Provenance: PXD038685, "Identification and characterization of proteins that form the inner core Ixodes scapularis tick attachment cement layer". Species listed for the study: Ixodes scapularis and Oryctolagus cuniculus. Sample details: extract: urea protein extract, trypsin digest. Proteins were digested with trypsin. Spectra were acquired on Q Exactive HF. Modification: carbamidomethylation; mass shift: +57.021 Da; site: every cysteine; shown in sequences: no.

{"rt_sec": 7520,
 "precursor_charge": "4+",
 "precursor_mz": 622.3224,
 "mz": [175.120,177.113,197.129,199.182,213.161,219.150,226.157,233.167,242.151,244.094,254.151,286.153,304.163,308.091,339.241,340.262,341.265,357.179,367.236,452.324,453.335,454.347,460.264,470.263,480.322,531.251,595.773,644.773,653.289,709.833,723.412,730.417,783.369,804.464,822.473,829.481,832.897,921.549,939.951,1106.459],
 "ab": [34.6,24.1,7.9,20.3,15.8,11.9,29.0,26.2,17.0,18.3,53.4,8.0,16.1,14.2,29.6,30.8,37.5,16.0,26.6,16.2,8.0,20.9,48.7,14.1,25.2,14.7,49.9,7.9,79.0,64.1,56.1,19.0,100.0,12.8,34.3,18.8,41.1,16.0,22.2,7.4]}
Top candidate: GPVLIQDVVFLDEMAHFDRER (prob. 0.98)
Mods: none
Chemical formula: C111H172N30O33S
Share of listed intensity explained: 79%
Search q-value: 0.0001
Taxon: Ixodes scapularis
Stretches of unproven order: G1-V3, M14-D18
Fragment ions: y12++ = 783.369, y10++ = 653.289, y11++ = 709.833, b7 = 723.412, b3 = 254.151, y9++ = 595.773, y3 = 460.264, y13++ = 832.897, y1 = 175.120, b8 = 822.473, a4 = 339.241, a3 = 226.157, b4 = 367.236, b5 = 480.322, y15++ = 939.951, int(QD) = 244.094, int(IQ) = 242.151, a5 = 452.324, y2 = 304.163, int(IQD) = 357.179, b9 = 921.549, int(VL) = 213.161, y8++ = 531.251, int(LIQD) = 470.263, b8-H2O = 804.464, y2-H2O = 286.153, int(PV) = 197.129, y10-NH3++ = 644.773